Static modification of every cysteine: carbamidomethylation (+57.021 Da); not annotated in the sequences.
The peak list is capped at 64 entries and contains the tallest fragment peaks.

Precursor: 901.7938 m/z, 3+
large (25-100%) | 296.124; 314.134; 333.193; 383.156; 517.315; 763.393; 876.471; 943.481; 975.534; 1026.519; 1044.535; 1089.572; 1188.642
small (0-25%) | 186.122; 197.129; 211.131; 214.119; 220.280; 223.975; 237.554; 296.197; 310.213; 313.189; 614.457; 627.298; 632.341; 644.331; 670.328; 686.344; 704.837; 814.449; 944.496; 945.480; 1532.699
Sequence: VPVLYGNAETPSESAVNVLMDALWK
P(correct): 0.99
Could also be: none in contention
Calculated monoisotopic mass: 2702.3626 Da; Error: -1.1 ppm; Matched intensity: 76%; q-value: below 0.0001; From protein: RmlD-like substrate binding domain-containing protein (FUG_LOCUS104009, A0A2H3G2X5); Taxon: Gibberella zeae
Matched peaks:
1044.535 b10
876.471 y7
1089.572 y9
1026.519 b10-18
943.481 b9
333.193 y2
517.315 y4
975.534 y8
1188.642 y10
296.124 PSE-18 internal
314.134 PSE internal
763.393 y6
197.129 b2
632.341 y5
945.480 y17^2+
296.197 b3
814.449 b8
310.213 PVL internal
313.189 VNV internal
214.119 VN internal
186.122 VN-28 internal

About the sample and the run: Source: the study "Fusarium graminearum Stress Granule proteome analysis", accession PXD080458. Species of origin: Fusarium graminearum. Proteins were digested with trypsin. The experiment used Q Exactive as its mass spectrometer.